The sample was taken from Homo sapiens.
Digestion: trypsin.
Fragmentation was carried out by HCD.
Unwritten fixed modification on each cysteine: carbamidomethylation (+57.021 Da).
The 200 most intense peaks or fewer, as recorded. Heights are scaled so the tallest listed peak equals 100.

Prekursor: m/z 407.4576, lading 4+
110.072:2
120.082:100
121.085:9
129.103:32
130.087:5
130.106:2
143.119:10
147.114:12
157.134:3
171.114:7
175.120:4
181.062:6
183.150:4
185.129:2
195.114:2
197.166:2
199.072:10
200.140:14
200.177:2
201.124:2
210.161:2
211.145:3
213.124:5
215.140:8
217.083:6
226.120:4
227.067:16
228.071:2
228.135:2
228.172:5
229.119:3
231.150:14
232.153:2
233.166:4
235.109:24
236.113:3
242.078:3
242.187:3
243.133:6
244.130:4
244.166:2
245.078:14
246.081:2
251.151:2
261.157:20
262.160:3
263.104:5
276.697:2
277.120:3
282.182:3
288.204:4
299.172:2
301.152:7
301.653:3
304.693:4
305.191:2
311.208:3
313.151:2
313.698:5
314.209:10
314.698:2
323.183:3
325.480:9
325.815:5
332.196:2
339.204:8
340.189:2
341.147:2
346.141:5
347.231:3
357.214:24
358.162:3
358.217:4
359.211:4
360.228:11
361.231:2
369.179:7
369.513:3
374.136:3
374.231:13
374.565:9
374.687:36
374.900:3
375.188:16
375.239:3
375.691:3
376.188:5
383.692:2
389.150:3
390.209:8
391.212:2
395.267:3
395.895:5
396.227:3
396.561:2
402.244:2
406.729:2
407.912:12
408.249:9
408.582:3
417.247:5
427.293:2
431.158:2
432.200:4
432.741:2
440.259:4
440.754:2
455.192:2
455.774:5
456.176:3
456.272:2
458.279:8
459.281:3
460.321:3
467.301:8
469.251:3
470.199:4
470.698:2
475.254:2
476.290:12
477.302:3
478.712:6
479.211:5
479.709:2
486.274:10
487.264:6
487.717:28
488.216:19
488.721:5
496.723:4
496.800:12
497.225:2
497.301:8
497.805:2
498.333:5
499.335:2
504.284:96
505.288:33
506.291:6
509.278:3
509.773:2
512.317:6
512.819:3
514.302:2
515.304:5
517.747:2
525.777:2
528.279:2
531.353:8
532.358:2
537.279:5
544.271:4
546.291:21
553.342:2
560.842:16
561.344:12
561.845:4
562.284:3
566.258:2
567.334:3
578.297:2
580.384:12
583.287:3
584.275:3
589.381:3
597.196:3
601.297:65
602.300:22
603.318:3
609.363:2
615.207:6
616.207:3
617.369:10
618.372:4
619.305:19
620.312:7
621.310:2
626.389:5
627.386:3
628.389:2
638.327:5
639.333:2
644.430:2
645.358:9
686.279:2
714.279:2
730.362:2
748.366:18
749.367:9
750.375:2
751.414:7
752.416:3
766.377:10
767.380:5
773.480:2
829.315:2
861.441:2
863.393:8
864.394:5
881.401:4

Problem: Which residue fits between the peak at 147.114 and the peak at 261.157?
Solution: Between the peaks lies a gap of 114.043, matching asparagine (N), for which the residue mass is 114.043.

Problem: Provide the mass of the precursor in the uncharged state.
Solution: 1625.801 Da, obtained as 4 × (m/z − 1.00728).

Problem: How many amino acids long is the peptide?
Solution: Residue count: 14.

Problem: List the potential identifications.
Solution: KVEFLEDFGSDVNK (prob. 99%)

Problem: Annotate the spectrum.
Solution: 120.082 is imm(F), 121.085 is imm(F) iso1, 129.103 is y1-H2O, 130.087 is y1-NH3, 130.106 is y1-H2O iso1, 147.114 is y1, 200.177 is a2, 201.124 is internal VE-CO, 210.161 is b2-H2O, 211.145 is b2-NH3, 215.140 is internal LE-CO, 217.083 is internal ED-CO, 227.067 is internal ED-H2O, 228.071 is internal ED-H2O iso1, 228.172 is b2, 229.119 is internal VE, 235.109 is internal DF-CO, 236.113 is internal DF-CO iso1, 243.133 is internal LE, 244.130 is y2-NH3, 245.078 is internal ED, 246.081 is internal ED iso1, 261.157 is y2, 262.160 is y2 iso1, 263.104 is internal DF, 277.120 is internal EF, 301.152 is y6-H2O++, 301.653 is y6-H2O++ iso1, 339.204 is b3-H2O, 340.189 is b3-NH3, 357.214 is b3, 358.162 is internal LED, 358.217 is b3 iso1, 360.228 is y3, 361.231 is y3 iso1, 374.687 is y7-H2O++, 375.188 is y7-H2O++ iso1, 375.691 is y7-H2O++ iso2, 376.188 is internal VEF, 383.692 is y7++, 432.200 is y8-H2O++, 475.254 is y4, 476.290 is a4, 486.274 is b4-H2O, 496.723 is y9-H2O++, 497.225 is y9-H2O++ iso1, 504.284 is b4, 505.288 is b4 iso1, 506.291 is b4 iso2, 544.271 is y5-H2O, 562.284 is y5, 601.297 is y6-H2O, 602.300 is y6-H2O iso1, 617.369 is b5, 618.372 is b5 iso1, 619.305 is y6, 620.312 is y6 iso1, 621.310 is y6 iso2, 748.366 is y7-H2O, 749.367 is y7-H2O iso1, 750.375 is y7-H2O iso2, 766.377 is y7, 767.380 is y7 iso1, 861.441 is b7, 863.393 is y8-H2O, 864.394 is y8-H2O iso1, 881.401 is y8

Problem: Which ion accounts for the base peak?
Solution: m/z 120.082 is due to imm(F), that is, the immonium ion of phenylalanine.